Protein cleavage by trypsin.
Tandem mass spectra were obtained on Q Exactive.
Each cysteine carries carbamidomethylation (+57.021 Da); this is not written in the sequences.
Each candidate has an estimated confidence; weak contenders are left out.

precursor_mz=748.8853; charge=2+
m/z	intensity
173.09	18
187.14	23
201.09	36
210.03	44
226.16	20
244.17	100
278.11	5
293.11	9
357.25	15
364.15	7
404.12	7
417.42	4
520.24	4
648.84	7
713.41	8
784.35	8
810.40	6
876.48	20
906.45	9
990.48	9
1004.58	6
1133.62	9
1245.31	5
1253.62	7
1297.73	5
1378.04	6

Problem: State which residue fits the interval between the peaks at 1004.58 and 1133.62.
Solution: Peak-to-peak difference 129.04; matches glutamate (E), residue mass 129.04.

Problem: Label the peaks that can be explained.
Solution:
- y2, 244.17
- y3, 357.25
- y6, 713.41
- y7, 876.48
- y8, 1004.58
- y9, 1133.62
- y10 2+, 648.84
- b2, 201.09
- b3, 364.15
- b6, 784.35
- y2-H2O, 226.16
- a2, 173.09
- int(YN), 278.11
- int(EY), 293.11
- int(YNIE), 520.24

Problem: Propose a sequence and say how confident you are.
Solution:
- AEYEKYNIELPK [0.99]

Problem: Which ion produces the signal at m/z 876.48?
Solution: Assignment for m/z 876.48: y7, i.e. the last 7 residues (YNIELPK), charge 1+.

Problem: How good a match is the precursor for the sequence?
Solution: Expected m/z 748.8852; deviation +0.1 ppm.

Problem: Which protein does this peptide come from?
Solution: Apolipoprotein B-100 (LOC106571178, A0A1S3M854), residues 2725 to 2736.